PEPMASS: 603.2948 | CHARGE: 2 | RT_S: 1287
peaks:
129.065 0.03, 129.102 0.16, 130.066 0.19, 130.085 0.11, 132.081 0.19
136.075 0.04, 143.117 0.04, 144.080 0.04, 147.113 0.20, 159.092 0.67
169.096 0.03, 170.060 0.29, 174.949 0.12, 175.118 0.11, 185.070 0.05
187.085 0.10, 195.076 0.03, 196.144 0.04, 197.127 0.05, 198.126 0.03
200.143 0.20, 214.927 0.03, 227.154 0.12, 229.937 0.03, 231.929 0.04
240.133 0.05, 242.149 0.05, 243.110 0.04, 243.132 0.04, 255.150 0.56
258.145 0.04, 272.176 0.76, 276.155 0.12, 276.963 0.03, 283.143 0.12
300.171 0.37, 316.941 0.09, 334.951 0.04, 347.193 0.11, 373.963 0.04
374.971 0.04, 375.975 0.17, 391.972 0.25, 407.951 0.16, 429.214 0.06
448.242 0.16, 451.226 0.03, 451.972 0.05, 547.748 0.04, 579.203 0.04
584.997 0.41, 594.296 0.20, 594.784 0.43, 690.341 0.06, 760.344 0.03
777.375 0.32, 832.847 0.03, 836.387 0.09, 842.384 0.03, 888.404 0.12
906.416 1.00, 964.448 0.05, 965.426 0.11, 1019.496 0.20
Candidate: WLESNQTAEK - almost certain, 99%
Theoretical neutral mass: 1204.5724 Da
Precursor error: +2.2 ppm
Share of listed intensity explained: 53%
Cleavages seen: 8 of 9
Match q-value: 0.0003
From protein: Heat shock cognate 70 kDa protein 1 (hspB, P36415)
Location: 578-587
Protein's organism: Dictyostelium discoideum
Residues whose order the peaks leave open: N5-Q6
Explained peaks:
147.11	y1+
276.16	y2+
347.19	y3+
448.24	y4+
690.34	y6+
777.38	y7+
906.42	y8+
1019.50	y9+
300.17	b2+
429.21	b3+
129.10	y1-H2O+
130.09	y1-NH3+
258.15	y2-H2O+
760.34	y7-NH3+
888.40	y8-H2O+
272.18	a2+
594.78	p-NH3++
243.11	int. NQ
243.13	int. LE
159.09	immonium W

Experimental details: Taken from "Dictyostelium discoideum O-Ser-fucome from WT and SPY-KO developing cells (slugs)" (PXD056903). The sample comes from Dictyostelium discoideum. Proteins were cut into peptides with trypsin. Spectra were acquired by HCD fragmentation; the instrument was Q Exactive Plus.